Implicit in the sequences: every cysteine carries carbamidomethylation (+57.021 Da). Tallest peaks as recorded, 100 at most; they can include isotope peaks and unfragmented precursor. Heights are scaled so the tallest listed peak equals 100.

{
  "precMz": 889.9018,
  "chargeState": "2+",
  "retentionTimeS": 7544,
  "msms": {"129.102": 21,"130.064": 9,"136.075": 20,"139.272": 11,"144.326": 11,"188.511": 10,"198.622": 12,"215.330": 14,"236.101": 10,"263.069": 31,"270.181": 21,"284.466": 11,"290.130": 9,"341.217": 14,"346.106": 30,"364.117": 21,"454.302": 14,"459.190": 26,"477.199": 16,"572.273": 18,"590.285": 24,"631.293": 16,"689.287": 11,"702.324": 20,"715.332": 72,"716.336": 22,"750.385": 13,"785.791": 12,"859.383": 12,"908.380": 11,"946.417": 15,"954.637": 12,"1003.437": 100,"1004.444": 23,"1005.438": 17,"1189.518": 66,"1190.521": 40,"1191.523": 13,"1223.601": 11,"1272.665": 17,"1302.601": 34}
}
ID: DM[+15.9949]TLLWGSGSPPCWR 0.99
Modified residues: oxidation on M2
Calculated mass: 1777.7916 Da
Error: -1.4 ppm
Matched intensity: 63%
Backbone bonds with an ion: 8 of 14
Protein match: Glutathione S-transferase rho (LOC115579343, A0A671U273)
Protein positions: 75-89
Species: Sparus aurata
Precursor neutral mass: 1777.789 Da
Order taken from the database: D1-M2, G9-S10, P11-R15
Marked peaks: 715.33 (y_5), 859.38 (y_7), 946.42 (y_8), 1003.44 (y_9), 1189.52 (y_10), 1302.60 (y_11), 263.07 (b_2), 364.12 (b_3), 477.20 (b_4), 590.29 (b_5), 346.11 (b_3-H2O), 459.19 (b_4-H2O), 572.27 (b_5-H2O), 716.34 (y_5 13C), 1004.44 (y_9 13C), 1190.52 (y_10 13C), 1191.52 (y_10 13C2)

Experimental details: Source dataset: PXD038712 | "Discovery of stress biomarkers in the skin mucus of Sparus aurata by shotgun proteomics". Biological source: Sparus aurata. Proteins were digested with trypsin. Spectra were acquired on Q Exactive.